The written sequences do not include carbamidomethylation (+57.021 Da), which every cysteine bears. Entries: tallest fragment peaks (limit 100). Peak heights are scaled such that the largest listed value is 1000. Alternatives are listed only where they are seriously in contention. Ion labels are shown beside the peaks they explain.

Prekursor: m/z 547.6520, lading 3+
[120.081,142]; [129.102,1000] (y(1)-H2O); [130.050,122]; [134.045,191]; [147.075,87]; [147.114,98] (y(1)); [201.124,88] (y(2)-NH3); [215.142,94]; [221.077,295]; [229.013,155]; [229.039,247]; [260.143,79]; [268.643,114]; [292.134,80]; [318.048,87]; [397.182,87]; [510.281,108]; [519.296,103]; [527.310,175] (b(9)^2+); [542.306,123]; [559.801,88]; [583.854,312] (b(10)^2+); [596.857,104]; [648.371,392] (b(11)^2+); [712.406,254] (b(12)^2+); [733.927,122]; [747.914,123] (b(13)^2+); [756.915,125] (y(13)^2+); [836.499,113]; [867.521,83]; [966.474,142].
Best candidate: KRRVAEELALEQAK - 90%
PTMs: none
Precursor error: -1.7 ppm
Source protein: MICOS complex subunit MIC19 (CHCHD3, Q9NX63)
Residues: 63-76
Protein's organism: Homo sapiens
Neutral mass: 1639.934 Da
Order taken from the database: R2-A9

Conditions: The sample analysed here came from Homo sapiens. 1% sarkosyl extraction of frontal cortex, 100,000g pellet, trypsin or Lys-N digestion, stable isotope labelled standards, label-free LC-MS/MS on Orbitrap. Sample conditions: material: frontal cortex; clinical group: Alzheimer's disease. Digestion was done with Lys-N. Fragment spectra were generated by HCD and measured on Orbitrap Eclipse.